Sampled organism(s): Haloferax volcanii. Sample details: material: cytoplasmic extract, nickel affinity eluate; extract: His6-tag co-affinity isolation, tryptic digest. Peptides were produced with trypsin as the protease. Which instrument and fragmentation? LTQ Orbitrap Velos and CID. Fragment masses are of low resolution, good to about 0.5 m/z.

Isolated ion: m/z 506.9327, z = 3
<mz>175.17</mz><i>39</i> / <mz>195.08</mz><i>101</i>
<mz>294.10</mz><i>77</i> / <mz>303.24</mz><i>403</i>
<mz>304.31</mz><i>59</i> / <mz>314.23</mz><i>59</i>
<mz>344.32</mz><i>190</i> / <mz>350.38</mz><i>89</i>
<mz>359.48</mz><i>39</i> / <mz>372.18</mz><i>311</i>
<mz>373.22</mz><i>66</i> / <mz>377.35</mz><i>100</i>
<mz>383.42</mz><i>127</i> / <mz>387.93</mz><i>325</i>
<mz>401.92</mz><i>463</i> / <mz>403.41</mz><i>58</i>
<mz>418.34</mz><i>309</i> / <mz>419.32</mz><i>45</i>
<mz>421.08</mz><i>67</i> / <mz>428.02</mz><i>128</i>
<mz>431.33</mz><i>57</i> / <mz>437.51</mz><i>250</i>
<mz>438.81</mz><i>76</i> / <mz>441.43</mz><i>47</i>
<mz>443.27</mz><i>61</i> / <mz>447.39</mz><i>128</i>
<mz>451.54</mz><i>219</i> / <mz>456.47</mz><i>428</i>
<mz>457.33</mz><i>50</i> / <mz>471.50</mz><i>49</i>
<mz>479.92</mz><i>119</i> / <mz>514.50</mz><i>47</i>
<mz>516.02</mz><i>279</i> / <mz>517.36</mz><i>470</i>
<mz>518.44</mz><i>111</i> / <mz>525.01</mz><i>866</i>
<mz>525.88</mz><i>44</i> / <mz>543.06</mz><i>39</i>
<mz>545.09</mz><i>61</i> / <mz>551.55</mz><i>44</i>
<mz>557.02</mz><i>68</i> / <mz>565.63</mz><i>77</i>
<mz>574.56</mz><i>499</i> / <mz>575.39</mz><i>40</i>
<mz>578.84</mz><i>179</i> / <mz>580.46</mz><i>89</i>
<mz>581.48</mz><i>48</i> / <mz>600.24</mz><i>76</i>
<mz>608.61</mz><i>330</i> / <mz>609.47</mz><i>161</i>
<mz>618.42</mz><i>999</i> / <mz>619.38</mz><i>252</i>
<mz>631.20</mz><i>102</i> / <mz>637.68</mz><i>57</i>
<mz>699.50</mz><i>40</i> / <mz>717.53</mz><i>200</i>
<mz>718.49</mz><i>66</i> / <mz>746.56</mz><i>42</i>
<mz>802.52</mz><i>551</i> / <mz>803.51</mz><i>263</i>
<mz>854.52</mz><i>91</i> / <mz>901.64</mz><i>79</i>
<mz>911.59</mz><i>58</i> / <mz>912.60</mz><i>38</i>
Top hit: (pyro)-QFIVHGHVTVDGAR - secure, 99%
Precursor error: +1.6 ppm; Matched intensity: 75%; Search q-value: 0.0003; Protein: Small ribosomal subunit protein uS4 (rps4, A0A558G966); Position in protein: 125-138
Fragment assignments: 175.17 [y1+] | 303.24 [y3+] | 418.34 [y4+] | 517.36 [y5+] | 618.42 [y6+] | 717.53 [y7+] | 359.48 [y7++] | 854.52 [y8+] | 428.02 [y8++] | 911.59 [y9+] | 456.47 [y9++] | 525.01 [y10++] | 574.56 [y11++] | 383.42 [y11+++] | 631.20 [y12++] | 372.18 [b3+] | 471.50 [b4+] | 802.52 [b7+] | 401.92 [b7++] | 901.64 [b8+] | 451.54 [b8++] | 551.55 [b10++] | 699.50 [y7-H2O+] | 447.39 [y9-H2O++] | 516.02 [y10-H2O++] | 344.32 [a3+] | 580.46 [a5+] | 350.38 [y7-H2O++ or y10+++] | 373.22 [b3+ 13C] | 419.32 [y4+ 13C] | 518.44 [y5+ 13C] | 619.38 [y6+ 13C] | 718.49 [y7+ 13C] | 803.51 [b7+ 13C] | 912.60 [y9+ 13C]